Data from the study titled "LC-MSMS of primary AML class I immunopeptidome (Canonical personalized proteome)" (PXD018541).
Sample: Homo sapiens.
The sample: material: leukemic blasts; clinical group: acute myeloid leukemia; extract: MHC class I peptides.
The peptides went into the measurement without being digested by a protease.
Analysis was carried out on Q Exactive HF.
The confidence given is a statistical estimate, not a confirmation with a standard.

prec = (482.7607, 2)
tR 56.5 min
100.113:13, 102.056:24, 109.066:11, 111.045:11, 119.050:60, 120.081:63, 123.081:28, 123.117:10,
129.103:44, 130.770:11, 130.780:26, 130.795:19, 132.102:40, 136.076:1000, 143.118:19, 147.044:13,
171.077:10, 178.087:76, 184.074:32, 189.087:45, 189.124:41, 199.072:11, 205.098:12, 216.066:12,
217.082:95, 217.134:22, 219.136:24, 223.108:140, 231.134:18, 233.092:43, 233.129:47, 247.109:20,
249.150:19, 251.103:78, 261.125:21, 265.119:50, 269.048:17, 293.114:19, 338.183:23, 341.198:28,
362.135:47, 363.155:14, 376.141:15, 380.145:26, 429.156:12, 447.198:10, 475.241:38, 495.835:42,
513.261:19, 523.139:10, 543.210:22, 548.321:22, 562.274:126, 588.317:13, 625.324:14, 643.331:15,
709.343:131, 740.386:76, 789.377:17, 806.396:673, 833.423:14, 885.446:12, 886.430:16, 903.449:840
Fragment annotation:
132.102: y1
189.124: y2
338.183: b6^2
475.241: b4
588.317: b5
833.423: b8
Candidate sequences:
* KQMSISTGL (probable)
PTMs: none | Elemental formula: C40H73N11O14S | Theoretical neutral mass: 963.5059 Da | Error: +1.0 ppm | Bonds covered: 5 of 8 | Protein: Condensin complex subunit 3 (NCAPG, Q9BPX3) | Protein positions: 569-577
Probably co-isolated: YSEYPPFSHRY (3+, m/z 482.56): b2 251.103, b3 380.145, b4 543.210, y4 562.274, y5 709.343, y6 806.396, y7 903.449